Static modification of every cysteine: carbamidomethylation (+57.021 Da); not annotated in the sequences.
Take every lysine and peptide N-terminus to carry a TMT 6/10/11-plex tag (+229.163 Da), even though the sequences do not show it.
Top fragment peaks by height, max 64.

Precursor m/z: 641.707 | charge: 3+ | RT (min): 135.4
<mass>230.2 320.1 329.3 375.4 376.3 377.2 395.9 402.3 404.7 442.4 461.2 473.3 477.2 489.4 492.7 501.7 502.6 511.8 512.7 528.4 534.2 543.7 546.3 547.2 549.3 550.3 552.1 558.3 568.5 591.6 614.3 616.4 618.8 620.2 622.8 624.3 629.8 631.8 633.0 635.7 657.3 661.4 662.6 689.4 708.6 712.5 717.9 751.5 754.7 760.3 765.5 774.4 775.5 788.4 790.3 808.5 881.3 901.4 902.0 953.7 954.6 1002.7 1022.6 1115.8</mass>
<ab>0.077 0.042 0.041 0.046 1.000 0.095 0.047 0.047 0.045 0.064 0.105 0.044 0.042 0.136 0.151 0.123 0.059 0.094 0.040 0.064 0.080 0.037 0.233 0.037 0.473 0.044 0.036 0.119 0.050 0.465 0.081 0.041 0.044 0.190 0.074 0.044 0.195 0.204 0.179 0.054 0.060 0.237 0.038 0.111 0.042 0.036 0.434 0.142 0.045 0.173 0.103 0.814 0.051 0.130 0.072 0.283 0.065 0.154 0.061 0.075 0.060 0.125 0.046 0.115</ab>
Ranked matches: {"IVSQMLTLM(+15.99)DGIK": "very strong"}
Molecular formula: C79[13C]8H153N17[15N]2O24S2 | Calculated monoisotopic mass: 1922.0986 Da | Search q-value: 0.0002 | Protein's organism: Paratrimastix pyriformis | Measured neutral mass: 1922.099 Da
Matched peaks: y(1) (376.3) | y(2) (489.4) | y(3) (546.3) | y(4) (661.4) | y(5) (808.5) | y(6)^2 (461.2) | y(7) (1022.6) | y(7)^2 (511.8) | y(8)^2 (568.5) | b(5) (788.4) | b(6) (901.4) | b(7) (1002.7) | b(7)^2 (501.7) | b(8) (1115.8) | b(8)^2 (558.3) | b(9)^2 (631.8) | b(11)^2 (717.9) | b(12)^2 (774.4) | y(3)-H2O (528.4) | b(7)-H2O^2 (492.7) | b(8)-H2O^2 (549.3) | b(12)-H2O^2 (765.5) | y(1)+i (377.2) | y(3)+i (547.2) | y(4)+i (662.6)

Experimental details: The material is from Paratrimastix pyriformis. The sample: material: cells; tmt channels: differential centrifugation subcellular fractions (LOPIT). The peptides come from proteins digested with trypsin. Mass spectrometer Orbitrap Fusion, fragmentation CID. Fragment m/z values are accurate only to about 0.5.